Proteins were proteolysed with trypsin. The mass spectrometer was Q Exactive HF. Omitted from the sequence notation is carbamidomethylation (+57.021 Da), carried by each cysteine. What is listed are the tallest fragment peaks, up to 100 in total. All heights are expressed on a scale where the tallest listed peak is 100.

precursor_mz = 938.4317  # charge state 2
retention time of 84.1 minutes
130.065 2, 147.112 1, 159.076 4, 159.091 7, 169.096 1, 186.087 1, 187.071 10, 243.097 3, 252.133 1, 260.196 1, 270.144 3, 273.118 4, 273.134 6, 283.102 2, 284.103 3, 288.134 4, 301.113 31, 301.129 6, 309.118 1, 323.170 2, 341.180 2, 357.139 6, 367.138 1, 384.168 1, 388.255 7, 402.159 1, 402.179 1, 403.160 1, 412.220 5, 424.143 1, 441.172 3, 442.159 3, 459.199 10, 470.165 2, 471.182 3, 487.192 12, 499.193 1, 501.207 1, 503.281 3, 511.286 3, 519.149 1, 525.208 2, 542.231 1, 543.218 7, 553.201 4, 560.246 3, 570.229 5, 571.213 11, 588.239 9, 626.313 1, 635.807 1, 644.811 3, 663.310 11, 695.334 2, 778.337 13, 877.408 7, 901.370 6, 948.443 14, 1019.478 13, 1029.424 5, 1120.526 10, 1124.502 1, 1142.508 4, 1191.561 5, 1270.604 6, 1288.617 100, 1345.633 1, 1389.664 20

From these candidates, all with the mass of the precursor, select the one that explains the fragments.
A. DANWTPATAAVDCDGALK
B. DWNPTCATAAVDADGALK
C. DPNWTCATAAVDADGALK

Best fit: A
The b and y ion matches total 19 for A, 4 for B and 4 for C.

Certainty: firm
Annotation: 147.112 -> y1 | 159.076 -> a2 | 159.091 -> W immonium | 169.096 -> internal PA | 186.087 -> internal AN | 187.071 -> b2 | 252.133 -> internal TPA-H2O | 260.196 -> y2 | 270.144 -> internal TPA | 273.118 -> a3 | 273.134 -> internal NW-CO | 283.102 -> b3-H2O | 288.134 -> internal WT | 301.113 -> b3 | 301.129 -> internal NW | 341.180 -> internal PATA | 384.168 -> internal NWT-H2O | 388.255 -> y4 | 402.179 -> internal NWT | 412.220 -> internal PATAA | 459.199 -> a4 | 470.165 -> b4-NH3 | 487.192 -> b4 | 503.281 -> y5 | 511.286 -> internal PATAAV | 560.246 -> a5 | 570.229 -> b5-H2O | 571.213 -> b5-NH3 | 588.239 -> b5 | 635.807 -> y13-H2O²⁺ | 644.811 -> y13²⁺ | 663.310 -> y6 | 695.334 -> y14²⁺ | 778.337 -> y7 | 877.408 -> y8 | 948.443 -> y9 | 1019.478 -> y10 | 1120.526 -> y11 | 1191.561 -> y12 | 1270.604 -> y13-H2O | 1288.617 -> y13 | 1389.664 -> y14